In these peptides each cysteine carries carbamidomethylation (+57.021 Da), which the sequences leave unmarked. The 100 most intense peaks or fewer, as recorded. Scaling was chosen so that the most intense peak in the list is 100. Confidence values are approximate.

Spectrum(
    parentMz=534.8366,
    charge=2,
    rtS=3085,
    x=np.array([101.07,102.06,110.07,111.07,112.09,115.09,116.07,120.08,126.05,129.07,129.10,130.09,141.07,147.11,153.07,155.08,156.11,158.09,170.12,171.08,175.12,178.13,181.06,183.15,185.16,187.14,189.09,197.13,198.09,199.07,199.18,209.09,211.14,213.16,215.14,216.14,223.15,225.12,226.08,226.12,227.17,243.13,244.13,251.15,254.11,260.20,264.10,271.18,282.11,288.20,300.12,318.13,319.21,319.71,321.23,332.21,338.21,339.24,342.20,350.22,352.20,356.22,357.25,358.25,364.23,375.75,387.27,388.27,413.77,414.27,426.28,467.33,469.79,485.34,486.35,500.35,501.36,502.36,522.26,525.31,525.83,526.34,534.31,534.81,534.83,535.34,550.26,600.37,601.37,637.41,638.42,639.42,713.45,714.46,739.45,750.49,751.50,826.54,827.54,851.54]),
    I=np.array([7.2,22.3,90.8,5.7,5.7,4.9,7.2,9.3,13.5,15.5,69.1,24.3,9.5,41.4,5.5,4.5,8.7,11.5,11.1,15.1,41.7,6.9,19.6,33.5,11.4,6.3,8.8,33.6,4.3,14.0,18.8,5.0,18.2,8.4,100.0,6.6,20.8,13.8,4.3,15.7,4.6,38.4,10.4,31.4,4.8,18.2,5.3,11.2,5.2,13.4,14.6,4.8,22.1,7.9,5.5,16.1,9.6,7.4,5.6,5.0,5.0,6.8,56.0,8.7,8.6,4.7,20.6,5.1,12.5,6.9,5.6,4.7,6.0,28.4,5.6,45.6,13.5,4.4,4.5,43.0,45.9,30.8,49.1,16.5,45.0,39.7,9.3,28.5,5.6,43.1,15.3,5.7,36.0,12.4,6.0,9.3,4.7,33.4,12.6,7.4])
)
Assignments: 147.11 y_1 +K, 260.20 y_2 +L, 357.25 y_3 +P, 485.34 y_4 +K, 600.37 y_5 +D, 713.45 y_6 +L, 826.54 y_7 +L, 413.77 y_7++, 243.13 b_2 +EL, 356.22 b_3 +L, 129.10 y_1-H2O, 130.09 y_1-NH3, 339.24 y_3-H2O, 467.33 y_4-H2O, 225.12 b_2-H2O, 338.21 b_3-H2O, 102.06 a_1, 215.14 a_2, 525.83 parent-H2O++, 534.83 parent++, 342.20 internal-LLD, 216.14 a_2 13C, 358.25 y_3 13C, 414.27 y_7++ 13C, 486.35 y_4 13C, 526.34 parent-H2O++ 13C, 535.34 parent++ 13C, 601.37 y_5 13C, 714.46 y_6 13C, 827.54 y_7 13C
Interpretation: ELLLDKPLK - 0.99
Modified residues: none | Error: -0.4 ppm | Intensity explained: 44% | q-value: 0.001 | Precursor neutral mass: 1067.659 Da

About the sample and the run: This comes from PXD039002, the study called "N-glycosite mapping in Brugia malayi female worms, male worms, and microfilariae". Source organism: Brugia malayi. Recorded for this sample: material: microfilariae; time: microfilariae; treatment: PNGase F deglycosylation in 18O water; extract: total tryptic peptides (no enrichment). The digestion used trypsin. The measurements used Q Exactive as the mass spectrometer and HCD for fragmentation.